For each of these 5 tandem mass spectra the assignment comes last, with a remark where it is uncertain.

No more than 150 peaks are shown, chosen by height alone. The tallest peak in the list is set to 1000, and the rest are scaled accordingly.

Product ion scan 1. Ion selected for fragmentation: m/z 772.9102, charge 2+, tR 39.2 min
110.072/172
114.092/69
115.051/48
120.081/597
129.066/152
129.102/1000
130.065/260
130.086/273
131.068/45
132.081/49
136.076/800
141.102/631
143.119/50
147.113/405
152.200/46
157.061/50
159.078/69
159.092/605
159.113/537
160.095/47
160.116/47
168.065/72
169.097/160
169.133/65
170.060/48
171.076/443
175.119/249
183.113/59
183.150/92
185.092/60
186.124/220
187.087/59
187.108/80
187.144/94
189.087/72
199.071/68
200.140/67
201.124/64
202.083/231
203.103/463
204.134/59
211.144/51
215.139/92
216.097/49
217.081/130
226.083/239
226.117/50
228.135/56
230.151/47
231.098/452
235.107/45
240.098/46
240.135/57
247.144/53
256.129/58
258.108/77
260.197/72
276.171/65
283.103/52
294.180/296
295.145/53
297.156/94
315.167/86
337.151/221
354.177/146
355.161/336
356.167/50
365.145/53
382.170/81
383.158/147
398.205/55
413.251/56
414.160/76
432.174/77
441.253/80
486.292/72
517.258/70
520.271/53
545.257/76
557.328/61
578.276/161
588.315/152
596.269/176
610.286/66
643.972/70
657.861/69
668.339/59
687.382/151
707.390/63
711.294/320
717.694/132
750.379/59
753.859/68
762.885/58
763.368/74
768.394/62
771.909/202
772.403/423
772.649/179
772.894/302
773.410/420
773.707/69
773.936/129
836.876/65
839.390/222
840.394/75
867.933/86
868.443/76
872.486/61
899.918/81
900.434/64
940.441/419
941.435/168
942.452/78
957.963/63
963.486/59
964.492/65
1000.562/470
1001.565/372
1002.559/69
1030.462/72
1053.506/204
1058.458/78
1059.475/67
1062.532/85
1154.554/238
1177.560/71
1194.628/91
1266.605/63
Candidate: TESNLGAK(cam)VFFFK
ID confidence: 85%
Modified residues: carbamidomethylation on K8
Chemical formula: C73H109N17O20
Monoisotopic mass: 1543.8035 Da
Mass error: +1.5 ppm
Matched intensity: 28%
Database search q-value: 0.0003
Organism: Homo sapiens
Ions assigned: 129.102 y1-H2O, 120.081 immonium F, 1000.562 y8, 203.103 a2, 231.098 b2, 147.113 y1, 1001.565 y8 iso1, 294.180 y2, 130.086 y1-NH3, 588.315 y4, 687.382 y5, 297.156 int(SNL-H2O), 315.167 int(SNL), 441.253 y3, 432.174 b4, 414.160 b4-H2O, 545.257 b5, 657.861 y11^2+, 276.171 y2-H2O, 872.486 y6, 557.328 y9^2+, 413.251 int(GAK(cam)V)

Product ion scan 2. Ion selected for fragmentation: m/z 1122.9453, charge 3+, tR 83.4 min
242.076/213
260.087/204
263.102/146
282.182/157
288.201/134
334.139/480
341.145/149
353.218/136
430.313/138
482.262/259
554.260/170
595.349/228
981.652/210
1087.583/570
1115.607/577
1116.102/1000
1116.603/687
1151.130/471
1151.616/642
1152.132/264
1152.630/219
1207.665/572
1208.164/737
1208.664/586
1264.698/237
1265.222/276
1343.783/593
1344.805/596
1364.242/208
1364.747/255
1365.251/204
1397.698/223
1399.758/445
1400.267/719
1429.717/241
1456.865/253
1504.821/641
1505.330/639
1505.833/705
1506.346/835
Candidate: DGSVPLAAEILAGGC(cam)AGGSQVIFTNPLEIVK(me)IR
ID confidence: 35%
Alternatives: DGSVPLAAEILAGGC(cam)AGGSQVIFTNPLE(me)IVKIR (confidence 5%)
Ions assigned, assuming the first: 1116.102 y21^2+ iso1, 1506.346 y29^2+ iso3, 1208.164 y23^2+ iso1, 1400.267 y27^2+ iso1, 1505.833 y29^2+ iso2, 1116.603 y21^2+ iso2, 1504.821 y29^2+, 1505.330 y29^2+ iso1, 1343.783 y11, 1208.664 y23^2+ iso2, 1115.607 y21^2+, 1207.665 y23^2+, 1151.130 y22^2+, 1399.758 y27^2+, 482.262 int(PLAAE), 1364.747 y26^2+ iso1, 1456.865 y12, 242.076 b3-H2O, 981.652 y8, 1364.242 y26^2+, 260.087 b3, 1365.251 y26^2+ iso2, 282.182 int(PLA), 341.145 b4-H2O, 430.313 y3, 353.218 int(PLAA), 288.201 y2

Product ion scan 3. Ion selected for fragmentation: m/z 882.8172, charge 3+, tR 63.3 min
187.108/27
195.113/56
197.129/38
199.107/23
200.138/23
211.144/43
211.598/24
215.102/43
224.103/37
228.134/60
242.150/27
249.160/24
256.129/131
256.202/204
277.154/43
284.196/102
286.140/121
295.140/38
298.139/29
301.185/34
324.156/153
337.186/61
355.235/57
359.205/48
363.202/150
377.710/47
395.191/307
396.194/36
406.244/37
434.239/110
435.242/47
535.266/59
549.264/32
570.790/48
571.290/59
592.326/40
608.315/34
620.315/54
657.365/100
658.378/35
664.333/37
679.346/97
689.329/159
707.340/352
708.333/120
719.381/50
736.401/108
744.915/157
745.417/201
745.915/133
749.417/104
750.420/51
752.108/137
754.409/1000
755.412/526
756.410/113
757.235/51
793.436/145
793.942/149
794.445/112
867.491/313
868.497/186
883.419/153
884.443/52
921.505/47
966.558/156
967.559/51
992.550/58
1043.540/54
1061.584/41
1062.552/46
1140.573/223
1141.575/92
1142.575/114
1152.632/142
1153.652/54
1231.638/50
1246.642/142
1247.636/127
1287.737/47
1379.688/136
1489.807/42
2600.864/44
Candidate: (cam)-LLAPPEAPGSAPPPAAWVIPGPTTGPK
ID confidence: 40%
Ions assigned: 754.409 y8, 755.412 y8 iso1, 867.491 y9, 395.191 int(APPE), 256.202 a2, 745.417 y15^2+ iso1, 868.497 y9 iso1, 744.915 y15^2+, 966.558 y10, 324.156 int(PPE), 363.202 int(APPP), 793.942 y16^2+ iso1, 793.436 y16^2+, 1152.632 y11, 745.915 y15^2+ iso2, 256.129 int(SAP), 756.410 y8 iso2, 794.445 y16^2+ iso2, 434.239 int(PPPAA), 736.401 y8-H2O, 749.417 b7, 284.196 b2, 657.365 y7, 337.186 int(PPAA), 355.235 b3, 1043.540 b11-H2O, 620.315 int(PPPAAW), 750.420 b7 iso1, 967.559 y10 iso1, 435.242 int(PPPAA) iso1, 377.710 y8^2+, 396.194 int(APPE) iso1, 301.185 y3, 549.264 int(PPEAPG), 298.139 int(PEA)

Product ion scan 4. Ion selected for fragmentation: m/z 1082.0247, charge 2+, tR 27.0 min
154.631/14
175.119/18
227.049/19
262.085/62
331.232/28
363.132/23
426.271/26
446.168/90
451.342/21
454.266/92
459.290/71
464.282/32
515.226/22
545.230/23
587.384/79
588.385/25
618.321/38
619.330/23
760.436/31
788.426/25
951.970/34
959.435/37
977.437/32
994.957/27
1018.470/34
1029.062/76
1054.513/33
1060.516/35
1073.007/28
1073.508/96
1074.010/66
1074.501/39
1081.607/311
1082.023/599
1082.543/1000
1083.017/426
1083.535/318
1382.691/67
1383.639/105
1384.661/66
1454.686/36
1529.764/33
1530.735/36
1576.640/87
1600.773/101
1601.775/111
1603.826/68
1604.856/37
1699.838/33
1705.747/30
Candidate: TC(cam)TTVAFTQVNSEDKGALAK + a sodium ion in place of a proton (+21.982 Da) (site open)
ID confidence: 90%
Organism: Homo sapiens
Ions assigned: 1601.775 y15 iso1, 1600.773 y15, 1073.508 prec-NH3^2+, 446.168 b4-H2O, 1576.640 b14, 587.384 y6, 459.290 y5, 1382.691 y13, 1074.010 prec-NH3^2+ iso1, 262.085 b2, 1054.513 y10, 1529.764 y14, 1699.838 y16, 1073.007 prec-H2O^2+, 331.232 y3, 588.385 y6 iso1, 545.230 b5-H2O, 363.132 b3

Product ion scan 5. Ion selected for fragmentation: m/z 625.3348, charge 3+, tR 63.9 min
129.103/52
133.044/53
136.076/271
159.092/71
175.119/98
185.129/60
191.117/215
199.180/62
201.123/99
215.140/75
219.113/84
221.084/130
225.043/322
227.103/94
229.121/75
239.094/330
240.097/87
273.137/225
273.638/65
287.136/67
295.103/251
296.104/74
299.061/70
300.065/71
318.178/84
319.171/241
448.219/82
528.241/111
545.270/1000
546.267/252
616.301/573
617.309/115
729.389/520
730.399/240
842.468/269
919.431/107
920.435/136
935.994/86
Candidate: unassigned

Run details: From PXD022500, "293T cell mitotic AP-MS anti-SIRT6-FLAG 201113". Origin (species): Homo sapiens. Paclitaxel-arrested 293T cells lysed, anti-FLAG immunoprecipitation, SDS-PAGE, in-gel tryptic digestion; nano-LC C18 120 min gradient, Q Exactive HF-X DDA, ion trap CID MS/MS; Sequest HT/Proteome Discoverer and SAINT scoring. Conditions of this sample: strain: HEK293T; material: cells; treatment: paclitaxel (mitotic arrest); time: mitosis; medium: DMEM with 10% fetal bovine serum; extract: anti-FLAG immunoprecipitation, in-gel digest. Digestion: trypsin. Fragmentation: HCD.